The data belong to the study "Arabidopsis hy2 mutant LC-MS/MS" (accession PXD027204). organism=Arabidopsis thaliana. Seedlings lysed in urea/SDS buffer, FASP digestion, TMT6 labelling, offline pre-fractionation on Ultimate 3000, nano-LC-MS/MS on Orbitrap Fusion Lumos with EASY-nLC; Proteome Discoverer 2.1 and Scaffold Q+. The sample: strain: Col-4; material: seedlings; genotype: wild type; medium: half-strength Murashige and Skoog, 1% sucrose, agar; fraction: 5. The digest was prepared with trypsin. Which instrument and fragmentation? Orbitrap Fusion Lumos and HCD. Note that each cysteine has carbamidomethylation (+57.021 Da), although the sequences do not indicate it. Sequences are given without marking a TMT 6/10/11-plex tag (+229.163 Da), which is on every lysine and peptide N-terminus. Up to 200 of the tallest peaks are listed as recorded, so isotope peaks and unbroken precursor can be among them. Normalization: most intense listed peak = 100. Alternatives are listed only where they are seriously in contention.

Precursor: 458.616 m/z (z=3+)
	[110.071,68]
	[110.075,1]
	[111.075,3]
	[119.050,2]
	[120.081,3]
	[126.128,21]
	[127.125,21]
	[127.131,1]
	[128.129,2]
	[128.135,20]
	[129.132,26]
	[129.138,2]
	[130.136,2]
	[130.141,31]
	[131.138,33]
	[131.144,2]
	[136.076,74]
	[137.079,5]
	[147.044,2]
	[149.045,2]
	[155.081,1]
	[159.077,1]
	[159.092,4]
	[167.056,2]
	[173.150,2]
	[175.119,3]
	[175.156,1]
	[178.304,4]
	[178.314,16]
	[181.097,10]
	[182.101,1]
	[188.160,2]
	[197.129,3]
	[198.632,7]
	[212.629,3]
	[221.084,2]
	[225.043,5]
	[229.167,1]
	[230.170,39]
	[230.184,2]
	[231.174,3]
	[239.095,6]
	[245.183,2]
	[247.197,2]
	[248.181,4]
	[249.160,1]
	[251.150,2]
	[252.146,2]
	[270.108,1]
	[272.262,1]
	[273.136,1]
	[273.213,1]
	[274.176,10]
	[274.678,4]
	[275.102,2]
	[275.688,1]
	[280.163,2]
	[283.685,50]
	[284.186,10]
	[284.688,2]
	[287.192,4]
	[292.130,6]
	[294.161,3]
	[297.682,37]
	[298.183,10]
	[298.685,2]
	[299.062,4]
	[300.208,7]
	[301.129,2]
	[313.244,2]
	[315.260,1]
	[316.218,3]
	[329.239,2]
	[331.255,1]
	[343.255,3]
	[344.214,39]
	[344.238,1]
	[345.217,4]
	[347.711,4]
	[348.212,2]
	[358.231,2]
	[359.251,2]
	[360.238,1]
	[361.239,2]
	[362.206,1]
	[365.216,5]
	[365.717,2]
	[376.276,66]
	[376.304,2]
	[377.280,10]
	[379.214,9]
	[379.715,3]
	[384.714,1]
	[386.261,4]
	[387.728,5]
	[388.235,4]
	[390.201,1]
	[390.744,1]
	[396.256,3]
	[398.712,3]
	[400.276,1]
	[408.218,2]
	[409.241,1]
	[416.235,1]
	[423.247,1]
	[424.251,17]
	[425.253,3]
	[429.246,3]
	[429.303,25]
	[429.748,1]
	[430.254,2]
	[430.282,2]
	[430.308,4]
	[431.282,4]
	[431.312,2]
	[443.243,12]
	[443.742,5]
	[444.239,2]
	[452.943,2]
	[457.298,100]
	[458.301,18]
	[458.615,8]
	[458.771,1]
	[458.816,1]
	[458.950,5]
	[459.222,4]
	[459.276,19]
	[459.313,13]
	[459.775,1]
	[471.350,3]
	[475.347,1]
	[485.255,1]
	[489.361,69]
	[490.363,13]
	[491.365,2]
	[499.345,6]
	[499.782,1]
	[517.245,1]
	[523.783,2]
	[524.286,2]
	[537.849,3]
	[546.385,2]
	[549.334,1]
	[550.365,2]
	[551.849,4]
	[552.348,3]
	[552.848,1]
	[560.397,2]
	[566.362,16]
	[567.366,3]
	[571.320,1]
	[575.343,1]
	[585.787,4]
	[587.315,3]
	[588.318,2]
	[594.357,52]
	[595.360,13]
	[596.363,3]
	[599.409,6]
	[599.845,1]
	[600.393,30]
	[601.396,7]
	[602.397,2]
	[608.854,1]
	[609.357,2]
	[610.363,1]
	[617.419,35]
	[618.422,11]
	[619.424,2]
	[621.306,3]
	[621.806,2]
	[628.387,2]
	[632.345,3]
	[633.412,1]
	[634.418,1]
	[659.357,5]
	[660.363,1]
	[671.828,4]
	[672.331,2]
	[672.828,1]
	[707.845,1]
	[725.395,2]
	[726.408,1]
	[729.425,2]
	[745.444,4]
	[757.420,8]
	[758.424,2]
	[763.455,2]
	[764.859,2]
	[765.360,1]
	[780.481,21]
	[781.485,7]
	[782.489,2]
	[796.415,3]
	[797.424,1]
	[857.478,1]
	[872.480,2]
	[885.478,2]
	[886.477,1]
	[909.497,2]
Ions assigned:
- Imm-Y, 136.076
- y2, 489.361
- Imm-H, 110.071
- y1, 376.276
- b3, 594.357
- b1, 344.214
- whole tag, 230.170
- b3^2, 297.682
- y3, 617.419
- reporter ion, 131.138
- reporter ion, 130.141
- y3-NH3, 600.393
- reporter ion, 129.132
- a2, 429.303
- reporter ion, 127.125
- y4, 780.481
- reporter ion, 126.128
- reporter ion, 128.135
- a3, 566.362
- b3+i, 595.360
- y2+i, 490.363
- b5^2, 443.243
- y3+i, 618.422
- b3^2+i, 298.183
- y1+i, 377.280
- b4^2, 379.214
- parent^3, 458.615
- b4, 757.420
- y4+i, 781.485
- y3-NH3+i, 601.396
- internal YQ, 292.130
- y3-H2O, 599.409
- Imm-Y+i, 137.079
- parent^3+i, 458.950
- b5^2+i, 443.742
- b1+i, 345.217
- a3+i, 567.366
- b4^2+i, 379.715
- b3+2i, 596.363
- y2-H2O, 471.350
- Imm-H+i, 111.075
- whole tag+i, 231.174
- a1, 316.218
- reporter ion, 128.129
- reporter ion, 130.136
- b4+i, 758.424
- internal LH, 251.150
- y2+2i, 491.365
- reporter ion, 129.138
- y3+2i, 619.424
- parent-NH3^3, 452.943
- y4+2i, 782.489
- b3^2+2i, 298.685
- y4-NH3, 763.455
- y3-NH3+2i, 602.397
- reporter ion, 131.144
- b5, 885.478
- internal HY, 301.129
- y2^2, 245.183
- a4, 729.425
- y1-NH3, 359.251
- a5, 857.478
- b6^2, 499.782
- reporter ion, 127.131
- internal HY-CO, 273.136
- b5+i, 886.477
- y4^2, 390.744
Possible sequences:
* NLHYQLK - almost certain, 99%
Calculated monoisotopic mass: 1372.8233 Da | Cleavages seen: 5 of 6 | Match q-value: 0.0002 | Measured neutral mass: 1372.826 Da | Residues the ladder does not order: L2-H3